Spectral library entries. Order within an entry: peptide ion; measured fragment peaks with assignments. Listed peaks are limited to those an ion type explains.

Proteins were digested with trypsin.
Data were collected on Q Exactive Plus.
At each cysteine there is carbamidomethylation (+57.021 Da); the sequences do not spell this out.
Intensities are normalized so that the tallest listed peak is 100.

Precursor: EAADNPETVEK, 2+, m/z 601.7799
84.045   6 imm E-H2O
84.081   7 imm K-NH3
87.056   3 imm N
102.055   9 a1
129.103   13 y1-H2O
130.086   8 y1-NH3
143.082   14 internal AA
147.113   18 y1
173.092   34 a2
183.077   18 b2-H2O
187.072   16 internal AD
201.087   25 b2
227.103   5 internal PE
230.077   13 internal DN
254.114   11 b3-H2O
258.145   11 y2-H2O
272.124   6 b3
276.156   17 y2
301.114   11 internal ADN
310.137   6 internal PET-H2O
323.135   13 internal NPE-H2O
328.150   5 internal PET
341.147   7 internal NPE
351.687   11 y6++
369.140   13 b4-H2O
375.224   11 y3
476.272   20 y4
483.184   3 b5-H2O
556.262   8 internal PETVE
587.305   5 y5-H2O
605.316   7 y5
684.357   6 y6-H2O
702.368   100 y6
799.376   4 y7-NH3
816.409   25 y7
931.437   22 y8
1002.475   24 y9
P(correct): 0.99

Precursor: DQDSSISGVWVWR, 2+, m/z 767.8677
159.092   1 imm W
175.119   14 y1
201.123   2 internal SI
203.066   3 internal DS
216.097   3 a2
226.082   9 b2-H2O
227.066   16 b2-NH3
244.093   47 b2
331.125   3 a3
341.108   4 b3-H2O
342.093   10 b3-NH3
344.171   5 y2-NH3
359.120   26 b3
361.198   24 y2
428.139   5 b4-H2O
429.125   4 b4-NH3
446.152   9 b4
460.266   15 y3
515.172   12 b5-H2O
533.185   3 b5
628.259   4 b6-H2O
646.346   41 y4
745.418   9 y5
802.435   37 y6
889.467   100 y7
1002.550   37 y8
1089.583   29 y9
1176.615   27 y10
1291.644   40 y11
P(correct): 0.99

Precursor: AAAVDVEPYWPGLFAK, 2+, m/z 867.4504
120.080   4 imm F
129.102   21 y1-H2O
143.081   8 b2
159.091   4 imm W
199.107   4 internal EP-CO
200.138   2 y2-H2O
201.123   9 y2-NH3
218.149   4 y2
227.102   4 internal EP
229.116   7 internal VE
261.122   5 internal PY
268.165   6 internal PGL
365.216   11 y3
428.207   10 b5
447.201   6 internal PYW
478.301   2 y4
486.273   6 internal PGLFA
499.284   9 a6
509.270   2 b6-H2O
527.281   10 b6
535.321   2 y5
539.791   3 y9++
628.327   4 a7
632.374   96 y6
638.313   2 b7-H2O
656.318   8 b7
714.360   5 internal PYWPGL
818.451   18 y7
981.513   5 y8
1078.567   100 y9
1189.595   11 y10-H2O
1207.610   34 y10
P(correct): 0.99